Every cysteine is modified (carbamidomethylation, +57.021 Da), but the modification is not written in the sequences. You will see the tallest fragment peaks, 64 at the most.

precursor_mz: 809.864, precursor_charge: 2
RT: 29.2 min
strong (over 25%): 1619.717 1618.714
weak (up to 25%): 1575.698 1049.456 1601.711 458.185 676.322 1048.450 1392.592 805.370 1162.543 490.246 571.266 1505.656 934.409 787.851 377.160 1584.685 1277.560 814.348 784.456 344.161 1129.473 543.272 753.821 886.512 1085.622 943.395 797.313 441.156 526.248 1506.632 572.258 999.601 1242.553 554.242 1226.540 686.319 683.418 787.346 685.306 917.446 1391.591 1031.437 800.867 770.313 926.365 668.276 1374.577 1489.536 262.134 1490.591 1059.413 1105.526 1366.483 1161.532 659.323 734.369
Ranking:
- LNDDINEEWIDDK (99%)
Modified residues: none; Formula: C69H103N17O28; Monoisotopic mass: 1617.7158 Da; Bond coverage: 9 of 12; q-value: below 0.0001; Protein's organism: Periconia digitata; Neutral mass: 1617.713 Da; Residues whose order the peaks leave open: L1-N2, D12-K13
Peak assignments: 1618.714 [precursor] | 458.185 [b4] | 676.322 [y5] | 1048.450 [y8] | 805.370 [y6] | 490.246 [y4] | 571.266 [b5] | 934.409 [y7] | 377.160 [y3] | 814.348 [b7] | 1129.473 [b9] | 543.272 [a5] | 943.395 [b8] | 797.313 [b7-NH3] | 441.156 [b4-NH3] | 572.258 [y9-H2O 2+] | 1242.553 [b10] | 554.242 [b5-NH3] | 787.346 [y6-H2O] | 685.306 [b6] | 1391.591 [y11] | 1031.437 [y8-NH3] | 800.867 [precursor-H2O 2+] | 926.365 [b8-NH3] | 668.276 [b6-NH3] | 1374.577 [y11-NH3] | 262.134 [y2] | 1161.532 [y9]

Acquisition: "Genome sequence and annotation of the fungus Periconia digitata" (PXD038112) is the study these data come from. The sample comes from Periconia digitata. Recorded for this sample: strain: Y3 (CNCM I-4278); material: mycelium. The proteins underwent trypsin digestion. Spectra were acquired on timsTOF Pro.